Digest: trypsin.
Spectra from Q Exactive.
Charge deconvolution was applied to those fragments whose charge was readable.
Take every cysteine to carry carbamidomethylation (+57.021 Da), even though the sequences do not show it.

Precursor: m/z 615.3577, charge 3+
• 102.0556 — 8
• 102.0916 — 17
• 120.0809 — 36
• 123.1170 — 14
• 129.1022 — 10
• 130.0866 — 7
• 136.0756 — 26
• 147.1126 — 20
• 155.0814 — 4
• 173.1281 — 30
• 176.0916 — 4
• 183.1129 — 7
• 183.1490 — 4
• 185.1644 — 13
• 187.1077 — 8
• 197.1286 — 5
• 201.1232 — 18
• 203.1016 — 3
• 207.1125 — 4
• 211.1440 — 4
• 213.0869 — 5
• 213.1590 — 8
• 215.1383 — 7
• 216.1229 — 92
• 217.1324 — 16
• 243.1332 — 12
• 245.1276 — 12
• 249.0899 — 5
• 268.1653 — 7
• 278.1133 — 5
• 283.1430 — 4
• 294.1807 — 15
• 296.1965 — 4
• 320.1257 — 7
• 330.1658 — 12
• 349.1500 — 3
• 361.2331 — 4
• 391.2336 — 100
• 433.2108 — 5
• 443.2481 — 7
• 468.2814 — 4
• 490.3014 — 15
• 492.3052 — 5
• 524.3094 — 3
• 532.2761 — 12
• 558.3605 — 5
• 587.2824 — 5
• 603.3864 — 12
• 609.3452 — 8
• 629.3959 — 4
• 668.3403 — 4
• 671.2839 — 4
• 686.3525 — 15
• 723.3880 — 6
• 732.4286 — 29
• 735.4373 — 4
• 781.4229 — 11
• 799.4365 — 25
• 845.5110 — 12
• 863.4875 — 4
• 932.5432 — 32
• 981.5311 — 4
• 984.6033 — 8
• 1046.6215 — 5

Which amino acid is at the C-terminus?
Residue: lysine (K).

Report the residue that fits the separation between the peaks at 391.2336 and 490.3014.
Subtraction gives 99.0678, which matches the residue mass of valine (V) (99.0684).

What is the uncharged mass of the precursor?
Evaluating 3 × (m/z − 1.00728) gives 1843.051 Da.

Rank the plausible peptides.
1) VLTM[+15.9949]APGLISLEIVPFK - 99%

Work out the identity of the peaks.
immonium E at 102.0556, immonium F at 120.0809, y1-H2O at 129.1022, y1-NH3 at 130.0866, y1 at 147.1126, int PG at 155.0814, int IS-CO at 173.1281, int IS-H2O at 183.1129, a2 at 185.1644, int VP at 197.1286, int IS at 201.1232, b2 at 213.1590, int LT at 215.1383, int PF-CO at 217.1324, int LE at 243.1332, int PF at 245.1276, int TM[+15.9949] at 249.0899, int PGL at 268.1653, y2 at 294.1807, b3-H2O at 296.1965, int TM[+15.9949]A at 320.1257, int SLE at 330.1658, y3 at 391.2336, int LTM[+15.9949]A at 433.2108, int ISLE at 443.2481, b5-CH4SO at 468.2814, y4 at 490.3014, b5 at 532.2761, y5 at 603.3864, b7-H2O at 668.3403, b7 at 686.3525, y6 at 732.4286, b8-CH4SO at 735.4373, b8-H2O at 781.4229, b8 at 799.4365, y7 at 845.5110, y8 at 932.5432